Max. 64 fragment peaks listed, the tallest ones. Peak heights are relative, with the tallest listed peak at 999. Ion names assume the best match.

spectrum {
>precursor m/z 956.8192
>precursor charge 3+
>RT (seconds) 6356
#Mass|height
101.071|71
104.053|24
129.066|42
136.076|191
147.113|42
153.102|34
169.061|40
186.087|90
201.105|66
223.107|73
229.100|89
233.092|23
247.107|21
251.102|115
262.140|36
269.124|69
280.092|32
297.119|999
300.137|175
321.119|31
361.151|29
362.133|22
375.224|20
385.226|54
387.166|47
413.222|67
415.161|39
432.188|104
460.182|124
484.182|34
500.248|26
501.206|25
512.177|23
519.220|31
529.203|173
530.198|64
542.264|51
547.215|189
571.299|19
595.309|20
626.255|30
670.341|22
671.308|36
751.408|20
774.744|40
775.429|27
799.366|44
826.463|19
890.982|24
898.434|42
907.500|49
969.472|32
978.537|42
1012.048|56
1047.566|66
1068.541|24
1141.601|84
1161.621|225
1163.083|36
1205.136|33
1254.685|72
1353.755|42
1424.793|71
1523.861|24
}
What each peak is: 147.11 y1; 262.14 y2; 375.22 y3; 595.31 y5; 751.41 y6; 907.50 y8; 978.54 y9; 1141.60 y10; 571.30 y10^2; 1254.69 y11; 1353.76 y12; 1424.79 y13; 1523.86 y14; 826.46 y15^2; 890.98 y16^2; 1012.05 y18^2; 1047.57 y19^2; 1161.62 y21^2; 1205.14 y22^2; 169.06 b2; 297.12 b3; 460.18 b4; 547.22 b5; 280.09 b3-NH3; 529.20 b5-H2O; 626.26 b6-H2O; 269.12 a3; 432.19 a4; 519.22 a5; 129.07 AG internal; 186.09 GQ internal; 201.11 PM-CO internal; 223.11 YS-CO internal; 229.10 PM internal; 233.09 YS-H2O internal; 251.10 YS internal; 300.14 PMA internal; 413.22 PMAI internal; 542.26 PMAIE internal; 671.31 PMAIEE internal; 101.07 imm. Q; 104.05 imm. M; 136.08 imm. Y
Potential peptides:
  (pyro)-QGQYSPMAIEEQVAVIYAGVRGYLDK, probability 99%
Molecular formula: C129H198N32O40S
Calculated monoisotopic mass: 2867.4164 Da
Share of listed intensity explained: 84%
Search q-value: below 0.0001
Species: Mus musculus
Stretches of unproven order: Q1-G2, P6-M7, I9-E10, G19-V20, G22-Y23

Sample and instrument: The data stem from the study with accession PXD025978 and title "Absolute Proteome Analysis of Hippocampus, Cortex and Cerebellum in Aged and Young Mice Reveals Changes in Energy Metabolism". The sample was obtained from Mus musculus. Experimental condition: strain: C57BL/10J; extract: SDS lysate, MED FASP LysC and trypsin digest. Cleaved with trypsin. The spectra come from Q Exactive HF, and fragmentation was by HCD.